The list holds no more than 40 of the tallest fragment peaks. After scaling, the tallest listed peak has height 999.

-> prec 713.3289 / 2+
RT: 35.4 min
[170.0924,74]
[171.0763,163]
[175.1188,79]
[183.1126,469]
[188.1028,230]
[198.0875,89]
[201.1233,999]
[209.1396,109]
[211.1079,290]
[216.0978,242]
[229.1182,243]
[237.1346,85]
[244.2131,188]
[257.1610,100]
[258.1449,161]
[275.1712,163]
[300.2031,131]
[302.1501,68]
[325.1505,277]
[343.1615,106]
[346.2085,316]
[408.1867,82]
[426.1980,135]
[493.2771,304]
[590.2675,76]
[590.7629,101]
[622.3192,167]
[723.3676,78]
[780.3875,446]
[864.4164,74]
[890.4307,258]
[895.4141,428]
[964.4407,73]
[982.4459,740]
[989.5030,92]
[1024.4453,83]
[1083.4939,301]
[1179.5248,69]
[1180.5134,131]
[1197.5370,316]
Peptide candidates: {"EVNTSDGTEFAQK": "99%"}
Mods: none
Precursor error: +0.9 ppm
Explained intensity: 77%
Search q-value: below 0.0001
Precursor neutral mass: 1424.643 Da
Residues whose order the peaks leave open: E1-V2, Q12-K13
Interpreted peaks: {"a2": 201.1233, "y9": 982.4459, "y7": 780.3875, "y8": 895.4141, "y3": 346.2085, "y11": 1197.5370, "y4": 493.2771, "y10": 1083.4939, "b2-H2O": 211.1079, "b3-H2O": 325.1505, "b2": 229.1182, "int NT": 216.0978, "int NT-CO": 188.1028, "y5": 622.3192, "y2": 275.1712, "y2-NH3": 258.1449, "b4-H2O": 426.1980, "y11-NH3": 1180.5134, "b3": 343.1615, "y11-NH3++": 590.7629, "y2-H2O": 257.1610, "int NT-H2O": 198.0875, "y6": 723.3676, "y11-H2O++": 590.2675, "y9-H2O": 964.4407, "y11-H2O": 1179.5248}

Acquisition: The sample was sourced from Entamoeba histolytica HM-1:IMSS. The sample: strain: HM-1:IMSS; material: trophozoites; genotype: empty vector (pEhEx-HA mock); treatment: DSP crosslinking; medium: BIS medium; extract: anti-HA co-immunoprecipitation eluate. Protein digestion was performed with trypsin. Tandem mass spectra were obtained on Orbitrap Fusion Lumos.